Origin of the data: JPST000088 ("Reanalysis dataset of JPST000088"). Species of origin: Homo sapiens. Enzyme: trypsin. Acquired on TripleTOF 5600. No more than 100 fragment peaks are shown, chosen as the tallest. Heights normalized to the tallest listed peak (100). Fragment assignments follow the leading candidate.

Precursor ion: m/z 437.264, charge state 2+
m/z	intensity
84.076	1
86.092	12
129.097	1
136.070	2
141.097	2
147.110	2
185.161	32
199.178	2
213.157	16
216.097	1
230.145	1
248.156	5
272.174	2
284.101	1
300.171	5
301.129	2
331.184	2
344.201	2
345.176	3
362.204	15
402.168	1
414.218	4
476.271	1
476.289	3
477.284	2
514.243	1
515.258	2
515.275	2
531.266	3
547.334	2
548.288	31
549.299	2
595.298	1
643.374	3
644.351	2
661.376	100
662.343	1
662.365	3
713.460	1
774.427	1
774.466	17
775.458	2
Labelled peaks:
* 213.157 = b2
* 216.097 = int(NT)
* 230.145 = y2-H2O
* 248.156 = y2
* 272.174 = int(IW-CO)
* 300.171 = int(IW)
* 301.129 = int(WN)
* 331.184 = y5^2
* 345.176 = y3-NH3
* 362.204 = y3
* 515.258 = int(IWNT)
* 531.266 = y4-NH3
* 548.288 = y4
* 644.351 = y5-NH3
* 661.376 = y5
* 774.466 = y6
Possible identities: {"VIIWNTK": "99%"}
PTMs: none | Elemental formula: C42H68N10O10 | Share of listed intensity explained: 70% | Backbone bonds with an ion: 5 of 6 | From protein: Myoferlin (MYOF, Q9NZM1) | Neutral mass: 872.513 Da | Order not shown by the fragments: T6-K7